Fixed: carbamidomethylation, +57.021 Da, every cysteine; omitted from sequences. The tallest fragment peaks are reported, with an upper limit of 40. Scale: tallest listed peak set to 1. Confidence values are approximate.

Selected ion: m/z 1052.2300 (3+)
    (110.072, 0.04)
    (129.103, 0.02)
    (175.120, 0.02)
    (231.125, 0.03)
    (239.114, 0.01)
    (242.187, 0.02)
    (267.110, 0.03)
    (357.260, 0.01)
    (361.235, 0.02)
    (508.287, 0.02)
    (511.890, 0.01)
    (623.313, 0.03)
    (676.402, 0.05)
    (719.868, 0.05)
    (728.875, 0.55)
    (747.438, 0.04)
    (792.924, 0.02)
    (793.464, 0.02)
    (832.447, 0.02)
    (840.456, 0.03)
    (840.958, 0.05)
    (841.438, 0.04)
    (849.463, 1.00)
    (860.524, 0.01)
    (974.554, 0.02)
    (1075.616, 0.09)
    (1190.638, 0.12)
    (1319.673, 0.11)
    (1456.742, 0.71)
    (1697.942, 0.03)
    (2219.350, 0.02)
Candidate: AASCQ(deam)KRGLALDGKLKHEDTNLASSTIIR
Reliability: likely
Lower-ranked matches: AASCQKRGLALDGKLKHEDTNLASSTIIR picked at isotope +1 [unlikely]
Protein: Arrestin-C (ARR3, P36575)
Species: Homo sapiens
Neutral mass: 3153.668 Da
Annotation (first sequence): imm(H) (110.072), y1 (175.120), internal HE-CO (239.114), internal KL (242.187), internal HE (267.110), internal LKHE (508.287), y6 (676.402), y13-H2O++ (719.868), y13++ (728.875), y7 (747.438), y14++ (792.924), y15-H2O++ (840.456), b16-H2O++ (840.958), y15++ (849.463), y8 (860.524), y9 (974.554), y10 (1075.616), y11 (1190.638), y12 (1319.673), y13 (1456.742), y15 (1697.942)

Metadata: The biological source of the sample is Homo sapiens. Fragmentation technique: HCD.